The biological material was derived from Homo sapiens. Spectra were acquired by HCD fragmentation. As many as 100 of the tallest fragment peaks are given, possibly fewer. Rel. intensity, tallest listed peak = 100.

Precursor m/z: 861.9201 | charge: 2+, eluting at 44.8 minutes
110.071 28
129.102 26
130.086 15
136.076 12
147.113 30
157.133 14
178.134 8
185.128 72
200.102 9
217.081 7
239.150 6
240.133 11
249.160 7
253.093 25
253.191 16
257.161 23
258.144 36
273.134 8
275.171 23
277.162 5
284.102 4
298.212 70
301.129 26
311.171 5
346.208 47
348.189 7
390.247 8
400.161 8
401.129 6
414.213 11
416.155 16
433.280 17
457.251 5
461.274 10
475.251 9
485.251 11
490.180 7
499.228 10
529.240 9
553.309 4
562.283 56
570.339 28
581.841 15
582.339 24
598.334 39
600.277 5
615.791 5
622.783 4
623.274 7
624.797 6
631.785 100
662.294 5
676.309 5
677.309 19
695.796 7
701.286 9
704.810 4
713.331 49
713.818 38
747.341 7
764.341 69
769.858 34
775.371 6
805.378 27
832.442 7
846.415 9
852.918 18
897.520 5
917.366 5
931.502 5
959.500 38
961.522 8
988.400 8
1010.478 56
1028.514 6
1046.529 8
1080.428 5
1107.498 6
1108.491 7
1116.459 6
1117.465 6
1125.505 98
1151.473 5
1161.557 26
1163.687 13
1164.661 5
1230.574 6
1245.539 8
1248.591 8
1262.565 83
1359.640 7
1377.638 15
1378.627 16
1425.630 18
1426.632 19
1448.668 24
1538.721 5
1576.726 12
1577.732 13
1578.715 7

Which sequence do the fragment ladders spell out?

Neutral precursor mass: 1721.826 Da, from m/z 861.9201 at charge 2+.

y fragments, read from the C-terminus, starting with one water and one proton (19.018):
y1 147.113: +128.095 = K
y2 275.171: +128.058 = Q
y3 346.208: +71.037 = A
y4 475.251: +129.043 = E
y5 562.283: +87.032 = S
y6 677.309: +115.026 = D
y7 764.341: +87.032 = S
y9 1010.478: +246.137 = tentatively F + V, order unknown
y10 1125.505: +115.027 = D
y11 1262.565: +137.060 = H
y12 1425.630: +163.065 = Y
y13 1538.721: +113.091 = L/I
From the end of the y ladder to the whole peptide (MH+): 184.11 = tentatively A + L/I, order unknown

b fragments, read from the N-terminus, starting with one proton (1.007):
b2 185.128: +184.121 = tentatively A + L/I, order unknown
b3 298.212: +113.084 = L/I
b4 461.274: +163.062 = Y
b5 598.334: +137.060 = H
b? 959.500: +361.166 = a stretch of undetermined residues
b? 1046.529: +87.029 = S
b? 1161.557: +115.028 = D
b? 1248.591: +87.034 = S
b? 1377.638: +129.047 = E
b? 1448.668: +71.030 = A
b? 1576.726: +128.058 = Q
Last b ion to whole peptide (MH+, less water): 128.10 = K

Reading, N- to C-terminus: <gap 184.121>LYHD<gap 246.137>SDSEAQK (unresolved stretches are given as masses). L is written for L/I.

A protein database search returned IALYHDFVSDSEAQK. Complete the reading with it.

Gap 184.121 -> IA (184.121)
Gap 246.137 -> FV (246.137)
Calculated mass 1721.826 Da; observed 1721.826 Da.

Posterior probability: 99%
Peak assignments:
y1+ 147.113
y2+ 275.171
y3+ 346.208
y4+ 475.251
y5+ 562.283
y6+ 677.309
y7+ 764.341
y9+ 1010.478
y10+ 1125.505
y11+ 1262.565
y11++ 631.785
y12+ 1425.630
y13+ 1538.721
y13++ 769.858
y14++ 805.378
b2+ 185.128
b3+ 298.212
b4+ 461.274
b5+ 598.334
b8+ 959.500
b9+ 1046.529
b10+ 1161.557
b11+ 1248.591
b11++ 624.797
b12+ 1377.638
b13+ 1448.668
b14+ 1576.726
y1-H2O+ 129.102
y1-NH3+ 130.086
y2-H2O+ 257.161
y2-NH3+ 258.144
y10-H2O+ 1107.498
y11-NH3+ 1245.539
y11-H2O++ 622.783
y11-NH3++ 623.274
y12-NH3++ 704.810
b9-H2O+ 1028.514
b11-H2O+ 1230.574
b11-H2O++ 615.791
a2+ 157.133
a4+ 433.280
a5+ 570.339
a8+ 931.502
prec-H2O++ 852.918
internal-AQ 200.102
internal-SE 217.081
internal-HD 253.093
internal-YH-CO 273.134
internal-YH 301.129
internal-ALY 348.189
internal-HDF 400.161
internal-LYH 414.213
internal-YHD 416.155
internal-ALYH 485.251
internal-HDFV 499.228
internal-LYHD 529.240
immonium H 110.071
immonium Y 136.076
y12+ 13C 1426.632
b14+ 13C 1577.732